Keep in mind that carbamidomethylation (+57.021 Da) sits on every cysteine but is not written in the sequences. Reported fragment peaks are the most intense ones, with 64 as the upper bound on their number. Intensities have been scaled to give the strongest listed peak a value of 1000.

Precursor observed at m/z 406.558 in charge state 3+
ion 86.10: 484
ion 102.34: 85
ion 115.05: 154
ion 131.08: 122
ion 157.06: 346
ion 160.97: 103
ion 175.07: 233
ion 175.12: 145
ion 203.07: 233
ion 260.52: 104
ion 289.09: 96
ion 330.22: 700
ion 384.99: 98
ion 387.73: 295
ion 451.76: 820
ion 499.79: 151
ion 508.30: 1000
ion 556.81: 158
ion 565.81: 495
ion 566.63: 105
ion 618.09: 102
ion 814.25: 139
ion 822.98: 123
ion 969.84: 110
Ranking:
1. SDIQDVRKTR 99%
Mods: none
Molecular formula: C49H88N18O18
Calculated mass: 1216.6524 Da
Share of listed intensity explained: 74%
Cleavages seen: 6 of 9
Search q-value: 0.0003
Order not shown by the fragments: V6-T9
Identified fragments:
* 86.10 = imm L/I
* 175.07 = a2
* 175.12 = y1
* 203.07 = b2
* 330.22 = y5++
* 387.73 = y6++
* 451.76 = y7++
* 499.79 = y8-NH3++
* 508.30 = y8++
* 556.81 = y9-H2O++
* 565.81 = y9++

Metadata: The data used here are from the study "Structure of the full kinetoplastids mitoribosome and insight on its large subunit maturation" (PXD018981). The study covers Leishmania tarentolae and Trypanosoma cruzi cruzi. Digestion enzyme: trypsin. The mass spectrometer was Q Exactive.